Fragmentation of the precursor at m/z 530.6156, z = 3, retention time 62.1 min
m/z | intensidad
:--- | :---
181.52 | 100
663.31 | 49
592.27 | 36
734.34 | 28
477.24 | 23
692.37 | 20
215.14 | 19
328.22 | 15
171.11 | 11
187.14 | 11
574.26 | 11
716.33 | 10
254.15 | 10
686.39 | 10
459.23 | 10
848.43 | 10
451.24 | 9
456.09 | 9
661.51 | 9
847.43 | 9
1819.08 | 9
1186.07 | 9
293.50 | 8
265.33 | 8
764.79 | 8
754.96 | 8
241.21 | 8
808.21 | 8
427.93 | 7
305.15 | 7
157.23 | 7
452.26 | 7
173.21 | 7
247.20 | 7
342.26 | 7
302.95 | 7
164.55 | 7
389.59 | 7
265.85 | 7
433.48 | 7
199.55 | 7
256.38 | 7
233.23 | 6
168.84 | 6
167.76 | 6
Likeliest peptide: AVTLLMNLAADTSNR, 90%
Mods: none
Calculated mass: 1588.8243 Da
Precursor mass error: +0.4 ppm
Intensity explained: 37%
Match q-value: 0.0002
Protein's organism: Chlamydomonas reinhardtii
Stretches of unproven order: A1-V2, T3-N7, T12-R15
Matched peaks:
663.31,y6
592.27,y5
734.34,y7
477.24,y4
328.22,TLL internal
171.11,b2
574.26,y5-18
716.33,y7-18
254.15,b3-18
459.23,y4-18
848.43,y8 isotope
847.43,y8

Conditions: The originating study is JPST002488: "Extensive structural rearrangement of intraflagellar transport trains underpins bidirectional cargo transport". Organism(s): Chlamydomonas reinhardtii. Sample conditions: strain: CC-4422 (dhc1b-3, mt+); genotype: dhc1b-3 temperature-sensitive dynein-2 heavy chain mutant; material: cilia; treatment: 34 °C for 10 hours, in situ DSSO cross-linking; medium: Tris-acetate-phosphate (TAP); extract: DSSO cross-linked peptides, size exclusion chromatography fraction; fraction: SEC C4. The digesting enzyme was trypsin. The instrument in this experiment was Orbitrap Eclipse.